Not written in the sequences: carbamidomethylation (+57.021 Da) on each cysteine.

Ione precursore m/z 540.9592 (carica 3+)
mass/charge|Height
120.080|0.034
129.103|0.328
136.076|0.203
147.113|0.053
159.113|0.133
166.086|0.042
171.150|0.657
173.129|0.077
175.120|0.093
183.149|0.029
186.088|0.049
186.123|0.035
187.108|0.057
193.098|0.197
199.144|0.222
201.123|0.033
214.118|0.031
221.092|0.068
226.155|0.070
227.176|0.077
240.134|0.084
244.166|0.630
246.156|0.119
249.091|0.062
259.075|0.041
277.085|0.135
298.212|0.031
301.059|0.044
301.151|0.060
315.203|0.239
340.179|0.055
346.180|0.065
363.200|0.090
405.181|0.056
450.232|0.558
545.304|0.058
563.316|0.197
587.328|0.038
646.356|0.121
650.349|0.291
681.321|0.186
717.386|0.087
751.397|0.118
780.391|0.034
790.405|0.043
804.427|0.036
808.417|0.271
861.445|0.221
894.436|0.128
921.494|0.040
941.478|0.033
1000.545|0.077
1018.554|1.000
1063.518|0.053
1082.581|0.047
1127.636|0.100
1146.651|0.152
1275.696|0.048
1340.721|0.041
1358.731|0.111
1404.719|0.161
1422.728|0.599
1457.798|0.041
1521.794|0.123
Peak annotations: y1 +R (175.12), y3 +TS (363.20), y4 +S (450.23), y5 +L (563.32), y6 +S (650.35), y7 +T (751.40), y8 +G (808.42), y9 +L (921.49), y10 +P (1018.55), y11 +K (1146.65), y12 +E (1275.70), y13 +M[Oxidation] (1422.73), y14 +V (1521.79), b2 +VV (199.14), b3 +M[Oxidation] (346.18), y5-H2O (545.30), y8-H2O (790.41), y10-H2O (1000.55), y13-CH4SO (1358.73), y13-H2O (1404.72), y14-CH4SO (1457.80), a2 (171.15), SL-CO internal (173.13), SL internal (201.12), KP internal (226.16), M[Oxidation]E-CO internal (249.09), M[Oxidation]E-H2O internal (259.08), M[Oxidation]E internal (277.09), M[Oxidation]EK internal (405.18)
Best candidate: VVM[Oxidation]EKPLGTSLSTSR - 0.99
PTMs: oxidation on M3 | Elemental formula: C68H121N19O24S | Observed mass: 1619.856 Da | Order not fixed by the main ion series: T13-S14

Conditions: Sample origin: Enterobacter cloacae. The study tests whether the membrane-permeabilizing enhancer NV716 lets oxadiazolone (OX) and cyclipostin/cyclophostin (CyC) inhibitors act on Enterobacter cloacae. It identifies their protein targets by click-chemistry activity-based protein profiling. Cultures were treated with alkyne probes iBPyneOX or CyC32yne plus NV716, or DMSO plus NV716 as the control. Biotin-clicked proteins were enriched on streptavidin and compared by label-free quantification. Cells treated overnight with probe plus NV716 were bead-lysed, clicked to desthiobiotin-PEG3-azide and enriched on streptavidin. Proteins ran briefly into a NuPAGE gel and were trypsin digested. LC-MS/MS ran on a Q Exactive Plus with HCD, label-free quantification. Recorded for this sample: strain: ATCC 23355; material: cell lysate; extract: streptavidin enrichment of click-labelled proteins. Peptides were produced with trypsin as the protease. The instrument was Q Exactive Plus. Peaks come from MaxQuant's processed lists, in which most multiply charged fragments are given as 1+.